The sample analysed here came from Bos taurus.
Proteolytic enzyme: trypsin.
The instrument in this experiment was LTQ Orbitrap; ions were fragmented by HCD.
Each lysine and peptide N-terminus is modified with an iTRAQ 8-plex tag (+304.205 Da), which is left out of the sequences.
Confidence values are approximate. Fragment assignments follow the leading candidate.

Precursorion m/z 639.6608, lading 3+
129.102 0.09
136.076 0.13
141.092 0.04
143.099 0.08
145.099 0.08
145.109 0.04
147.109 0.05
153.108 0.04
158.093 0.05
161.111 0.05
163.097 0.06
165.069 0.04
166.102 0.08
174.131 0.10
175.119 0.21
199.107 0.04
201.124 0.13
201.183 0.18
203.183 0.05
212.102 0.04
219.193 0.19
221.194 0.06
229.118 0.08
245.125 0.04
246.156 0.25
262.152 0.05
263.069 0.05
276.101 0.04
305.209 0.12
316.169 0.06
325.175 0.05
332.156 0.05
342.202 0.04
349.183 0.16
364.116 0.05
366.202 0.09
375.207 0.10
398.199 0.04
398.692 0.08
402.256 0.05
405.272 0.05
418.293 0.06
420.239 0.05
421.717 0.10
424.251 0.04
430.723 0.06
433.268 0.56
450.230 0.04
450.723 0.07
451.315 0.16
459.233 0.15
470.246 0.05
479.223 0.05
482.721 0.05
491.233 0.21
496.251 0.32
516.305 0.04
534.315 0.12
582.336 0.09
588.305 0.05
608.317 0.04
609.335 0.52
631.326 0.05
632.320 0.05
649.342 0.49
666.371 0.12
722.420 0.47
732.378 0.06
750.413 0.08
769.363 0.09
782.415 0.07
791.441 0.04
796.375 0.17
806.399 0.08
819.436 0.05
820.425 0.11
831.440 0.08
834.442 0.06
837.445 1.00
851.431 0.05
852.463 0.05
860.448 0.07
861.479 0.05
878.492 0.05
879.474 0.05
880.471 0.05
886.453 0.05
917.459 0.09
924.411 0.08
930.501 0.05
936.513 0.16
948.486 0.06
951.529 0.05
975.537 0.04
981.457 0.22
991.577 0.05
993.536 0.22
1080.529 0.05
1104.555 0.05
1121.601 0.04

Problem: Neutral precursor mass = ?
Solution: 1915.961 Da, i.e. (m/z − 1.00728) × 3.

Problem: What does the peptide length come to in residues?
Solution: Peptide length = 14 residues.

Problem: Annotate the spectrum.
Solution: {"837.445": "y7", "433.268": "b1", "609.335": "y5", "649.342": "b3", "722.420": "y6", "496.251": "y4", "993.536": "y9", "981.457": "b6", "175.119": "y1", "796.375": "b4", "349.183": "y3", "936.513": "y8", "201.124": "internal N[Deamidated]L-CO", "534.315": "b2", "820.425": "y7-NH3", "917.459": "b6-CH4SO", "229.118": "internal N[Deamidated]L", "732.378": "b4-CH4SO", "364.116": "internal TDM[Oxidation]", "631.326": "b3-H2O", "332.156": "y3-NH3", "405.272": "a1", "819.436": "y7-H2O", "262.152": "y2", "1080.529": "b7", "158.093": "y1-NH3", "263.069": "internal DM[Oxidation]", "632.320": "b3-NH3", "479.223": "y4-NH3", "1104.555": "y10-NH3", "245.125": "y2-NH3", "342.202": "internal N[Deamidated]LL", "975.537": "y9-H2O", "516.305": "b2-H2O", "276.101": "internal M[Oxidation]Q", "1121.601": "y10"}

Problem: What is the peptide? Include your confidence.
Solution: {"QTDM[Oxidation]QGVN[Deamidated]LLFSSR": "99%"}

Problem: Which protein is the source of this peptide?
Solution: Complement C4 (C4, P01030), residues 123 to 136; the same sequence is also encoded elsewhere (other genes: 1).

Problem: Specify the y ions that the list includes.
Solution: y1, y2, y3, y4, y5, y6, y7, y8, y9 and y10.

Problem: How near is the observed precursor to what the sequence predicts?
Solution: Theory gives m/z 639.6612; the error is then -0.6 ppm.